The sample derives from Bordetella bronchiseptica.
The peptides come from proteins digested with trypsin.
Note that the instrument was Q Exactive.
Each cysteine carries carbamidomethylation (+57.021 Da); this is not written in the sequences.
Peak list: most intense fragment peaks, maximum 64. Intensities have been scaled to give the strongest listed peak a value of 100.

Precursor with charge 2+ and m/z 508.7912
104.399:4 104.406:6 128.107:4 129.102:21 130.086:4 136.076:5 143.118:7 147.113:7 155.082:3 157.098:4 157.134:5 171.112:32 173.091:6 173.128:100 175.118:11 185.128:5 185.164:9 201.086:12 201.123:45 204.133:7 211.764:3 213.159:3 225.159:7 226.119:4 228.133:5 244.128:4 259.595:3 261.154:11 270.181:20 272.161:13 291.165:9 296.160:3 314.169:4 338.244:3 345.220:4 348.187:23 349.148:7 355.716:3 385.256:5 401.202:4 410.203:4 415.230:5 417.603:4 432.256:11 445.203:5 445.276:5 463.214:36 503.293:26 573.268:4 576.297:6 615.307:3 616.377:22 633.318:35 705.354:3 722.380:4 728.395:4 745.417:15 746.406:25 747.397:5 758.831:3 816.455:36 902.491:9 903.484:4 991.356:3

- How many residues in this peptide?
  Number of residues: 10.

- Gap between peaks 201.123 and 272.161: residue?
  The step is 71.038; alanine (A) has residue mass 71.037 and matches it.

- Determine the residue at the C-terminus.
  R = arginine.

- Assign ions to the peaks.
  a2 = 173.13, b2 = 201.12, y8 = 816.46, internal GL = 171.11, y5 = 503.29, y6 = 616.38, y7 = 745.42, b3 = 272.16, internal AE = 201.09, y1 = 175.12, y4 = 432.26, internal GL-CO = 143.12, internal AE-CO = 173.09, internal LA-CO = 157.13, internal LA = 185.13, y4-NH3 = 415.23, y3 = 345.22, y7-NH3 = 728.40, internal LAE = 314.17, b4 = 401.20, internal LAE-H2O = 296.16

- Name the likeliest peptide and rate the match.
    SLAEIASGLR | very high

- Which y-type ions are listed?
  y1, y3, y4, y5, y6, y7 and y8.

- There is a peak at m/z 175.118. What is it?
  Peak at m/z 175.118, assigned y1: the last residue (R), charge 1+.

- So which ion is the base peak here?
  The peak at m/z 173.128 belongs to a2, i.e. the first 2 residues (SL), charge 1+, minus CO.

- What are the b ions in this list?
  b2, b3 and b4.